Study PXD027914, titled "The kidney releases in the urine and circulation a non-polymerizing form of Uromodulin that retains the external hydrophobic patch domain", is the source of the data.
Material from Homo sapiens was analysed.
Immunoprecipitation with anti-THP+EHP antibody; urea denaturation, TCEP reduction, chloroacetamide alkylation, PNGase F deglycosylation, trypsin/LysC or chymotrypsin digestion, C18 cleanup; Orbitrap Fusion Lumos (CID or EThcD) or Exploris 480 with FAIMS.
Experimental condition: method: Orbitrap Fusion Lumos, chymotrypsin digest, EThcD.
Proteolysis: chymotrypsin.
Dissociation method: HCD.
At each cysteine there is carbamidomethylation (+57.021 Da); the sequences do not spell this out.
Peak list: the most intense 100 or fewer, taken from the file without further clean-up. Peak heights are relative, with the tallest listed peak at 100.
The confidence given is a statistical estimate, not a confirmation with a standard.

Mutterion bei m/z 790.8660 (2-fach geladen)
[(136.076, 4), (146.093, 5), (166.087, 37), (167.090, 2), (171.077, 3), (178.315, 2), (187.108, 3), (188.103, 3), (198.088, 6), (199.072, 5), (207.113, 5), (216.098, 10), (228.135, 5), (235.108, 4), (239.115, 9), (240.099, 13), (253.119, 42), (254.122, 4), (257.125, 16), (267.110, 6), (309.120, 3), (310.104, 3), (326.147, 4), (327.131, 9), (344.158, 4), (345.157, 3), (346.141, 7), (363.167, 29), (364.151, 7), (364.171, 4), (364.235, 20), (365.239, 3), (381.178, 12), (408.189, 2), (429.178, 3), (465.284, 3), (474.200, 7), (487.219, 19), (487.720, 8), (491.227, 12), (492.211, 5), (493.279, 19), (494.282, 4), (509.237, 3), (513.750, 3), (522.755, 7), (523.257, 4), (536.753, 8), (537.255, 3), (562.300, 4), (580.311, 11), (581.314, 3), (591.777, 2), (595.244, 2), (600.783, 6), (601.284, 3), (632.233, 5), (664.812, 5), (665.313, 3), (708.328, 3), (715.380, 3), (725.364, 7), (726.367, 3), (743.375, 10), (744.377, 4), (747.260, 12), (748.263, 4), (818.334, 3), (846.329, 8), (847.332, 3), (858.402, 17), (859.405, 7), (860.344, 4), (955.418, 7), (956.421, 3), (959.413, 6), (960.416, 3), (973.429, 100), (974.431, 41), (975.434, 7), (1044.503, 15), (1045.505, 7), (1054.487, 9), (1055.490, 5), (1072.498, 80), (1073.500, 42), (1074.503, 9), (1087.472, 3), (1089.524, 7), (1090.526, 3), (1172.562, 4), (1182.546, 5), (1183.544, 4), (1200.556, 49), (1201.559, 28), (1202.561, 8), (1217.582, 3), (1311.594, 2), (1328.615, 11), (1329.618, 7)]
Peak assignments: {"166.09": "y1 +F", "253.12": "y2 +S", "381.18": "y3 +Q", "509.24": "y4 +Q", "364.24": "b3 +LLH", "493.28": "b4 +E", "580.31": "b5 +S", "743.38": "b6 +Y", "858.40": "b7 +D", "973.43": "b8 +D", "487.22": "b8^2+", "1072.50": "b9 +V", "536.75": "b9^2+", "1200.56": "b10 +Q", "600.78": "b10^2+", "1328.62": "b11 +Q", "664.81": "b11^2+", "708.33": "b12^2+ +S", "235.11": "y2-H2O", "363.17": "y3-H2O", "364.15": "y3-NH3", "491.23": "y4-H2O", "492.21": "y4-NH3", "562.30": "b5-H2O", "725.36": "b6-H2O", "955.42": "b8-H2O", "1054.49": "b9-H2O", "1182.55": "b10-H2O", "591.78": "b10-H2O^2+", "1311.59": "b11-NH3", "465.28": "a4", "715.38": "a6", "1044.50": "a9", "1172.56": "a10", "188.10": "QS-CO internal", "198.09": "QS-H2O internal", "216.10": "QS internal", "228.14": "VQ internal", "239.12": "HE-CO internal", "257.13": "QQ internal", "267.11": "HE internal", "326.15": "QQS-H2O internal", "344.16": "QQS internal", "136.08": "Y immonium", "167.09": "y1 iso1", "254.12": "y2 iso1", "364.17": "y3-H2O iso1", "365.24": "b3 iso1", "487.72": "b8^2+ iso1", "494.28": "b4 iso1", "537.26": "b9^2+ iso1", "581.31": "b5 iso1", "601.28": "b10^2+ iso1", "665.31": "b11^2+ iso1", "726.37": "b6-H2O iso1", "744.38": "b6 iso1", "859.41": "b7 iso1", "956.42": "b8-H2O iso1", "974.43": "b8 iso1", "975.43": "b8 iso2", "1045.51": "a9 iso1", "1055.49": "b9-H2O iso1", "1073.50": "b9 iso1", "1074.50": "b9 iso2", "1183.54": "b10-H2O iso1", "1201.56": "b10 iso1", "1202.56": "b10 iso2", "1329.62": "b11 iso1"}
Likeliest peptide: LLHESYDDVQQSF
Match probability: 99%
Mods: none
Elemental formula: C70H101N17O25
Mass error: +1.3 ppm
Backbone bonds with an ion: 10 of 12
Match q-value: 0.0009
Taxon: Homo sapiens
Order taken from the database: L1-H3